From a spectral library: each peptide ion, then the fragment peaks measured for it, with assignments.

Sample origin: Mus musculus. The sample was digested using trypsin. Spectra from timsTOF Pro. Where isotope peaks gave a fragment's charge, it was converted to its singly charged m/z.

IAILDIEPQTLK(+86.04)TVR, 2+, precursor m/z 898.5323
MZ 286.1747; intensity 10 / MZ 298.2124; intensity 6; annotation b3 / MZ 375.2310; intensity 3; annotation y3 / MZ 381.2474; intensity 4 / MZ 399.2608; intensity 8 / MZ 410.2084; intensity 3 / MZ 411.2962; intensity 7; annotation b4 / MZ 426.2675; intensity 3 /
MZ 455.1966; intensity 2 / MZ 468.3214; intensity 2 / MZ 480.3225; intensity 3 / MZ 484.3533; intensity 3 / MZ 488.2810; intensity 5 / MZ 498.3287; intensity 4; annotation a5 / MZ 508.3150; intensity 3; annotation b5-H2O / MZ 512.3468; intensity 7 /
MZ 514.7940; intensity 2 / MZ 526.3260; intensity 36; annotation b5 / MZ 539.3550; intensity 3 / MZ 540.3480; intensity 3 / MZ 543.2856; intensity 2 / MZ 584.3286; intensity 7 / MZ 589.3625; intensity 4; annotation y4 / MZ 611.4111; intensity 4; annotation a6 /
MZ 622.3927; intensity 3 / MZ 639.4108; intensity 13; annotation b6 / MZ 640.4103; intensity 21 / MZ 655.3688; intensity 19 / MZ 701.3872; intensity 6 / MZ 702.4196; intensity 12; annotation b12-H2O^2+ / MZ 703.4678; intensity 2 / MZ 741.4542; intensity 3 /
MZ 749.9329; intensity 4; annotation y12^2+ / MZ 750.4216; intensity 4 / MZ 753.4883; intensity 19 / MZ 768.4499; intensity 54; annotation b7 / MZ 788.2379; intensity 3 / MZ 831.4568; intensity 4 / MZ 832.2675; intensity 3 / MZ 847.9428; intensity 2 /
MZ 889.5232; intensity 2; annotation p-H2O^2+ / MZ 891.8985; intensity 3 / MZ 918.4886; intensity 14 / MZ 932.2120; intensity 3 / MZ 1028.6113; intensity 100; annotation y8 / MZ 1039.4039; intensity 2 / MZ 1047.5341; intensity 18 / MZ 1078.8698; intensity 2 /
MZ 1083.8312; intensity 2 / MZ 1094.8096; intensity 2 / MZ 1098.6237; intensity 3 / MZ 1111.2198; intensity 2 / MZ 1143.6038; intensity 2 / MZ 1157.6541; intensity 27; annotation y9 / MZ 1160.6238; intensity 16 / MZ 1248.3289; intensity 2 /
MZ 1270.7415; intensity 9; annotation y10 / MZ 1289.6971; intensity 4 / MZ 1385.7632; intensity 9; annotation y11 / MZ 1402.7704; intensity 4 / MZ 1611.9283; intensity 5; annotation y13 / MZ 1782.0009; intensity 14 / MZ 1796.0565; intensity 64; annotation p / MZ 1800.0122; intensity 39
Confidence: 0.90